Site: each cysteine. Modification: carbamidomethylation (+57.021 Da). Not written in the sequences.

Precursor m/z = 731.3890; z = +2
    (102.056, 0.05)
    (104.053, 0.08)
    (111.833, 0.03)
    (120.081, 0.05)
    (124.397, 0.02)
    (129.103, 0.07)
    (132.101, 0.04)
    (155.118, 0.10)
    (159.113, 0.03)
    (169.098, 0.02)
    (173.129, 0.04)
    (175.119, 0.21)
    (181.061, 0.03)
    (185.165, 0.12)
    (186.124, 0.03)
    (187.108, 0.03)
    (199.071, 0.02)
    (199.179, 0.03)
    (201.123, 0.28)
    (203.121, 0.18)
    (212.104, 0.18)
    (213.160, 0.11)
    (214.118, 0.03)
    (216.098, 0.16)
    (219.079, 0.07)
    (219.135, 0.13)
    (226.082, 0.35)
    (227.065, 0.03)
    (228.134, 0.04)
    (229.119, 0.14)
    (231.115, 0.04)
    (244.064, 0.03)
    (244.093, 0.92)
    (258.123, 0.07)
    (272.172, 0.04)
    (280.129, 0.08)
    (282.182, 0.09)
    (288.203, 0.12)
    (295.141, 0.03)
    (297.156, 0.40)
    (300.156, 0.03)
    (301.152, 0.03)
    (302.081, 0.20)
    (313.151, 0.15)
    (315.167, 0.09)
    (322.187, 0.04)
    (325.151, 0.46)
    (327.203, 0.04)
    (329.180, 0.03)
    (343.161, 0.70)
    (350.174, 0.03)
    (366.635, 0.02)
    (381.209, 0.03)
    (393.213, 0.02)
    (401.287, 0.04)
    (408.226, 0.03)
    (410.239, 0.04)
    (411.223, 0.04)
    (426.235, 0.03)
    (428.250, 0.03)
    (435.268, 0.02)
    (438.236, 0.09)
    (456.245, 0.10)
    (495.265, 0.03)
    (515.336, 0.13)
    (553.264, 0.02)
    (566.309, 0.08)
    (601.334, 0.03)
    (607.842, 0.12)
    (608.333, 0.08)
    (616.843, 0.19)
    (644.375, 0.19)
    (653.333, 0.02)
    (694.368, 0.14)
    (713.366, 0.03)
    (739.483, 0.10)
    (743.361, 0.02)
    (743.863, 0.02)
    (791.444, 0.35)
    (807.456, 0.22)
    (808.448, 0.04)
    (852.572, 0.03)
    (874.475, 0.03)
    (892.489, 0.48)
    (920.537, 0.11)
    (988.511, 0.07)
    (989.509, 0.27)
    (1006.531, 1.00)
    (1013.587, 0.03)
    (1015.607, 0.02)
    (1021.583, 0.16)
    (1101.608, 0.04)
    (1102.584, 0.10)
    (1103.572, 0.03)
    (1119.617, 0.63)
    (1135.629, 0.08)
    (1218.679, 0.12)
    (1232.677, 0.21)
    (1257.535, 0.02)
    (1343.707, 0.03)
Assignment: ENVLNTFENLLR
Certainty: secure
Mods: none
Theoretical neutral mass: 1460.7623 Da
Intensity explained: 58%
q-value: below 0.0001
Protein: Glutamate 5-kinase (proB, A0A3Q8CDI0)
Location: 117-128
Observed mass: 1460.763 Da
Residues the ladder does not order: E1-N2, E8-N9
Ion assignments: a1 at 102.06; imm(F) at 120.08; y1 at 175.12; internal-VL-CO at 185.17; internal-NV-CO at 186.12; internal-VL at 213.16; internal-NV at 214.12; a2 at 216.10; b2-H2O at 226.08; b2-NH3 at 227.07; internal-LN at 228.13; b2 at 244.09; y2 at 288.20; a3 at 315.17; b3-H2O at 325.15; internal-NVL at 327.20; internal-LNT at 329.18; b3 at 343.16; y3 at 401.29; a4 at 428.25; b4-H2O at 438.24; b4 at 456.25; b5-NH3 at 553.26; y10-NH3^2+ at 601.33; y5 at 644.38; y6 at 791.44; y7-H2O at 874.48; y7 at 892.49; y8-NH3 at 989.51; y8 at 1006.53; y9-H2O at 1101.61; y9-NH3 at 1102.58; y9 at 1119.62; y10 at 1218.68

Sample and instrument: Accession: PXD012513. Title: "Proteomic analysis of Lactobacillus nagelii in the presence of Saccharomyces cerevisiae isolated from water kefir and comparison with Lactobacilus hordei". Cultures TCA-precipitated, acetone washed, urea lysis with glass-bead disruption, DTT reduction, chloroacetamide alkylation, trypsin digestion, C18 desalting; nanoLC C18 120 min gradient on Q Exactive HF, data-dependent HCD, label-free. Recorded for this sample: organism: Liquorilactobacillus hordei; strain: TMW 1.1822; material: whole culture cells; treatment: none (single culture); time: 10 hour; medium: water kefir medium. The enzyme used for digestion was trypsin. Fragment spectra were generated by HCD and measured on Q Exactive HF.